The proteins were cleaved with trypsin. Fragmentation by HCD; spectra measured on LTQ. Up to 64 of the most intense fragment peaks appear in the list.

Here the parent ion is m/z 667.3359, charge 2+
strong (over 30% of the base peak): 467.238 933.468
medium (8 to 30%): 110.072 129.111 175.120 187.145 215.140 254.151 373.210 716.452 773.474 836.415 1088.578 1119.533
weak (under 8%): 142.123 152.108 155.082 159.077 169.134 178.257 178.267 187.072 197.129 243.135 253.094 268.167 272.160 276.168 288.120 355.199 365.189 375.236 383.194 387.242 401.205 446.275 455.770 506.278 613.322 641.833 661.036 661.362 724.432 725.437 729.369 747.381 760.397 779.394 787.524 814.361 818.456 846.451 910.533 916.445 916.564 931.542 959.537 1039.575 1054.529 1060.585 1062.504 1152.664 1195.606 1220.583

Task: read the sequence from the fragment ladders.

With a charge of 2+, the precursor at m/z 667.3359 amounts to 1332.657 Da as a neutral molecule.

We read the y series from the C-terminus, starting from water plus a proton (19.018):
y1 175.120: +156.102 = R
y2 276.168: +101.048 = T
y3 375.236: +99.068 = V
y4 506.278: +131.042 = M
y6 779.394: +273.116 = possibly C(+57.02) + L/I, or S + W
y7 836.415: +57.021 = G
y8 933.468: +97.053 = P
y9 1062.504: +129.036 = E
y10 1119.533: +57.029 = G
y11 1220.583: +101.050 = T
Going from the last y ion to the whole peptide (MH+): 113.08 = L/I

The b series goes from the N-terminus, and its starting value is a proton (1.007):
b2 215.140: +214.133 = possibly L/I + T
b3 272.160: +57.020 = G
b4 401.205: +129.045 = E

Sequence with mass gaps: LTGEPG<273.116>MVTR. L = Leu or Ile.

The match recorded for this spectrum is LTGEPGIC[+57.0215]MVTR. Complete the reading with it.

273.116 Da is IC[+57.0215], whose residues add up to 273.115.
Its calculated mass is 1332.653 Da, and the precursor gives 1332.657.

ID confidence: 0.99
Ion assignments: 175.120 is y1 | 276.168 is y2 | 375.236 is y3 | 506.278 is y4 | 779.394 is y6 | 836.415 is y7 | 933.468 is y8 | 467.238 is y8 2+ | 1062.504 is y9 | 1119.533 is y10 | 1220.583 is y11 | 215.140 is b2 | 272.160 is b3 | 401.205 is b4 | 916.445 is y8-NH3 | 197.129 is b2-H2O | 254.151 is b3-H2O | 383.194 is b4-H2O | 187.145 is a2 | 373.210 is a4 | 155.082 is int. PG | 159.077 is int. TG | 187.072 is int. GE | 268.167 is int. PGI | 288.120 is int. TGE